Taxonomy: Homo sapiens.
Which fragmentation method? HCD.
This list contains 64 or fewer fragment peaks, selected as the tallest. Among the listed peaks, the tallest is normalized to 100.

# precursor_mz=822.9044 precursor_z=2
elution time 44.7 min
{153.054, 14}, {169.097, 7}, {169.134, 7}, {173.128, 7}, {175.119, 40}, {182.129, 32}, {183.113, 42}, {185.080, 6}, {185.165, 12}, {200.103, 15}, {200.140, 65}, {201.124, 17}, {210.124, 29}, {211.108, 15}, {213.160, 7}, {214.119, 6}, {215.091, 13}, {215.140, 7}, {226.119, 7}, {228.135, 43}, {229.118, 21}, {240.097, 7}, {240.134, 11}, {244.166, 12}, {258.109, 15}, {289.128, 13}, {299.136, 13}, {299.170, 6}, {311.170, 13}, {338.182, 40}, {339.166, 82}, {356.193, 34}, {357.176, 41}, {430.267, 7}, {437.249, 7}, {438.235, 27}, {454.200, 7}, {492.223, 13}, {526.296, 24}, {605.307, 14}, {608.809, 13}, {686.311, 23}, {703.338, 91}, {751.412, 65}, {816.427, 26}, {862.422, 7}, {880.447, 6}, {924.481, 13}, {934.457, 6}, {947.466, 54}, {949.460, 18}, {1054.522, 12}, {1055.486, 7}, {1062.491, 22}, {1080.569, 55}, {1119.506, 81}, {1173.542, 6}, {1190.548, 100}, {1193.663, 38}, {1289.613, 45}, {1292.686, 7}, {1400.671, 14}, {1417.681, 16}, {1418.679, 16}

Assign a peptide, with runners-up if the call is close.
QVQVAGDMLPNSTER
Confidence: 0.99

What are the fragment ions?
y1 at 175.12 | a2 at 200.14 | b2-H2O at 210.12 | b2-NH3 at 211.11 | b2 at 228.14 | internal-PNS at 299.14 | internal-QVA at 299.17 | b3-H2O at 338.18 | b3-NH3 at 339.17 | b3 at 356.19 | b4-H2O at 437.25 | b4-NH3 at 438.24 | b5 at 526.30 | y6-NH3 at 686.31 | y6 at 703.34 | y7 at 816.43 | y8 at 947.47 | y9 at 1062.49 | y10 at 1119.51 | y11 at 1190.55 | y12 at 1289.61 | y13 at 1417.68 | y13 13C at 1418.68

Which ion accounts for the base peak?
m/z 1190.548 is assigned as y11, that is, the last 11 residues (AGDMLPNSTER), charge 1+.